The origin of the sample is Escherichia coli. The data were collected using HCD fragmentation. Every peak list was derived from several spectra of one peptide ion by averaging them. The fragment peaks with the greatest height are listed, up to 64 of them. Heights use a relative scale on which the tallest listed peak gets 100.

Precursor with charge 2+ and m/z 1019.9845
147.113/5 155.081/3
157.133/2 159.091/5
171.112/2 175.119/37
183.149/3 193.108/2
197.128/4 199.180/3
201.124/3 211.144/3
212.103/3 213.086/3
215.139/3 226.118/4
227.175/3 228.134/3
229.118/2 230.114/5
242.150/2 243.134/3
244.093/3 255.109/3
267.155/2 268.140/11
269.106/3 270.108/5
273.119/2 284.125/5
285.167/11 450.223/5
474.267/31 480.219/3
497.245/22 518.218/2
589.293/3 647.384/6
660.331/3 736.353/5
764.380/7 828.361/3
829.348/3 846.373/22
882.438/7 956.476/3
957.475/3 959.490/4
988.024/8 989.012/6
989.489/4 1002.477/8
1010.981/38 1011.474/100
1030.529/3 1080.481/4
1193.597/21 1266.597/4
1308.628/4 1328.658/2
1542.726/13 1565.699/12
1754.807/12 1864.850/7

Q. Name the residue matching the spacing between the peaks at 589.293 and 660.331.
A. With a residue mass of 71.037, alanine (A) matches the gap of 71.038.

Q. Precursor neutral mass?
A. 2037.954 Da, the result of (m/z minus 1.00728) times 2.

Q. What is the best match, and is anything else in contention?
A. QRPDAYDYAWLADALDR
Reliability: very strong

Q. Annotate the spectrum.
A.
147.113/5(?) 155.081/3(?)
157.133/2(?) 159.091/5(imm W)
171.112/2(?) 175.119/37(y1)
183.149/3(?) 193.108/2(?)
197.128/4(?) 199.180/3(?)
201.124/3(int(LD-CO)) 211.144/3(?)
212.103/3(?) 213.086/3(int(PD))
215.139/3(?) 226.118/4(?)
227.175/3(?) 228.134/3(?)
229.118/2(int(LD)) 230.114/5(?)
242.150/2(?) 243.134/3(?)
244.093/3(?) 255.109/3(?)
267.155/2(b2-H2O) 268.140/11(b2-NH3)
269.106/3(?) 270.108/5(?)
273.119/2(y2-NH3) 284.125/5(int(PDA))
285.167/11(b2) 450.223/5(?)
474.267/31(y4) 480.219/3(b4-NH3)
497.245/22(b4) 518.218/2(?)
589.293/3(y5) 647.384/6(?)
660.331/3(y6) 736.353/5(y12^2+)
764.380/7(?) 828.361/3(b7-H2O)
829.348/3(?) 846.373/22(b7)
882.438/7(?) 956.476/3(?)
957.475/3(?) 959.490/4(y8)
988.024/8(?) 989.012/6(?)
989.489/4(?) 1002.477/8(?)
1010.981/38(precursor-H2O^2+) 1011.474/100(precursor-NH3^2+)
1030.529/3(y9) 1080.481/4(b9)
1193.597/21(y10) 1266.597/4(?)
1308.628/4(y11) 1328.658/2(?)
1542.726/13(y13) 1565.699/12(b13)
1754.807/12(y15) 1864.850/7(b16)